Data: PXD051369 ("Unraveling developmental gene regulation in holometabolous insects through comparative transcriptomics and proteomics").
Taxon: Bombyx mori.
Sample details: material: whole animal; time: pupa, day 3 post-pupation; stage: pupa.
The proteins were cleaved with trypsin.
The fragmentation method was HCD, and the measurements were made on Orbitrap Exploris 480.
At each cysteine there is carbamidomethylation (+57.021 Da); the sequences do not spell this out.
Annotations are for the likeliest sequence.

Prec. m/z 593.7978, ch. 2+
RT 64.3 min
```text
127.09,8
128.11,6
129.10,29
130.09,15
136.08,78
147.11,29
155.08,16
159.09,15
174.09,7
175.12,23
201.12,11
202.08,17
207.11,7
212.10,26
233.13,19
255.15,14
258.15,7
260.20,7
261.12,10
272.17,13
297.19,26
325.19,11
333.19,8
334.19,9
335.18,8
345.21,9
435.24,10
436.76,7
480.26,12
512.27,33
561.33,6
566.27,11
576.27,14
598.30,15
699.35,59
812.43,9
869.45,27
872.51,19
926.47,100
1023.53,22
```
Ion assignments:
175.12	y1 +R
272.17	y2 +P
435.24	y3 +Y
598.30	y4 +Y
699.35	y5 +T
812.43	y6 +I
869.45	y7 +G
926.47	y8 +G
1023.53	y9 +P
512.27	y9²⁺
261.12	b2 +YP
255.15	y2-NH3
233.13	a2
127.09	int. PG-CO
155.08	int. PG
212.10	int. PGG
325.19	int. PGGI
136.08	imm(Y)
Putative IDs:
1. YPGGITYYPR: near certain
Modifications: none
Elemental formula: C57H79N13O15
Calculated monoisotopic mass: 1185.5819 Da
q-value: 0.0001
Order taken from the database: none